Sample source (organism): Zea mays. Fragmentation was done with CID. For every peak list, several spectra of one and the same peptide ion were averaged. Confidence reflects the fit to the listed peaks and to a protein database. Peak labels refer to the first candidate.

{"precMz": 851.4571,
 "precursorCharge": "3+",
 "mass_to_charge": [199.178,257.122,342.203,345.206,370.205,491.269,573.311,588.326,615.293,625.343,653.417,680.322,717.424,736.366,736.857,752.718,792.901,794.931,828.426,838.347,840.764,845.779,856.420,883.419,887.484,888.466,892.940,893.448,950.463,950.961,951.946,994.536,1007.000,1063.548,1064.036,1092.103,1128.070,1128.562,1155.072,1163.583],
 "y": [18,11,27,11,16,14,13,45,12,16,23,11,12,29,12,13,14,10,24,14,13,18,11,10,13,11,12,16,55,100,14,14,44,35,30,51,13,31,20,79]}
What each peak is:
y5	491.269
y6	588.326
y9	887.484
y15(2+)	736.366
y16(2+)	792.901
y17(2+)	828.426
y18(2+)	892.940
y19(2+)	950.463
y20(2+)	1007.000
y21(2+)	1063.548
y22(2+)	1128.070
y23(2+)	1163.583
b6	653.417
y23-NH3(2+)	1155.072
a2	199.178
prec-NH3(3+)	845.779
y15(2+) 13C	736.857
y18(2+) 13C	893.448
y19(2+) 13C	950.961
y21(2+) 13C	1064.036
y22(2+) 13C	1128.562
Call: LLAELLDEALLNAGNN[Deamidated]GNKPSLSGK
Estimated confidence: 0.70
Also possible: LLAELLDEALLN[Deamidated]AGNNGNKPSLSGK (0.15); LLAELLDEALLNAGN[Deamidated]NGNKPSLSGK (0.10); LLAELLDEALLNAGNNGN[Deamidated]KPSLSGK (0.10)